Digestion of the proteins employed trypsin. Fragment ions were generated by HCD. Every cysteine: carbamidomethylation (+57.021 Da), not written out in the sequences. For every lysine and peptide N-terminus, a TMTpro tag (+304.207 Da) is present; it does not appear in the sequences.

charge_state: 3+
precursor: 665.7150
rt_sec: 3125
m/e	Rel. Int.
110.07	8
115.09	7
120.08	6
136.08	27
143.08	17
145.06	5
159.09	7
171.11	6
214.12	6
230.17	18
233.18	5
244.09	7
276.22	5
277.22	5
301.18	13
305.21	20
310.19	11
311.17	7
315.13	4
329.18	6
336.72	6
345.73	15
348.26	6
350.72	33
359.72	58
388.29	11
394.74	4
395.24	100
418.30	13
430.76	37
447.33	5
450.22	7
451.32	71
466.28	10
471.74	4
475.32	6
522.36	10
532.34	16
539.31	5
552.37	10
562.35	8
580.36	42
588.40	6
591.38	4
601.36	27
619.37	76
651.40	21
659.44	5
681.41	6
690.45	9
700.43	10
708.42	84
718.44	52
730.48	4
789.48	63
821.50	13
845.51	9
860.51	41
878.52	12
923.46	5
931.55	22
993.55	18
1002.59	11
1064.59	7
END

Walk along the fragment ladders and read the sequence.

The uncharged mass of the precursor at m/z 665.7150 (3+) is 1994.123 Da.

From the C-terminus, the y series, with water plus one proton (19.018) as its origin:
y1 451.32: +432.30 = K(+304.21)
y2 580.36: +129.04 = E
y3 651.40: +71.04 = A
y4 708.42: +57.02 = G
y5 821.50: +113.08 = L/I
y6 878.52: +57.02 = G
y7 993.55: +115.03 = maybe D
y8 1064.59: +71.04 = A
Between the last y ion and the whole peptide (MH+): 930.54 = a gap that this step does not resolve

Take a proton (1.007) as the start and read the b series from the N-terminus:
b1 418.30: +417.29 = L/I with the terminal +304.21
b2 532.34: +114.04 = N
b3 619.37: +87.03 = S
b4 718.44: +99.07 = V
b5 789.48: +71.04 = A
b6 860.51: +71.03 = A
b7 931.55: +71.04 = A
b8 1002.59: +71.04 = A

These singly charged ions give only part of the sequence: LNSVAAAA[115.03 Da]GLGAEK. L is written for L/I.

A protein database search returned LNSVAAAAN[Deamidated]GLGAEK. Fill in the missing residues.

N[Deamidated] accounts for the 115.03 gap (calc. 115.027).
Peptide mass: 1994.129 Da (calculated).

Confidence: confident, 99%
Fragment ions: y(4) 708.42, b(3) 619.37, y(1) 451.32, b(5) 789.48, b(4) 718.44, y(2) 580.36, b(6) 860.51, y(6)-H2O++ 430.76, b(3)-H2O 601.36, b(7) 931.55, y(3) 651.40, intact tag 305.21, y(7) 993.55, int(AA) 143.08, b(2) 532.34, y(5) 821.50, b(1) 418.30, y(6) 878.52, b(8) 1002.59, b(4)-H2O 700.43, y(2)-H2O 562.35, int(AN[Deamidated]G) 244.09, y(8) 1064.59, int(AA-CO) 115.09, int(SVAA) 329.18, int(AAA) 214.12, int(VA) 171.11, a(3) 591.38, int(AAN[Deamidated]G) 315.13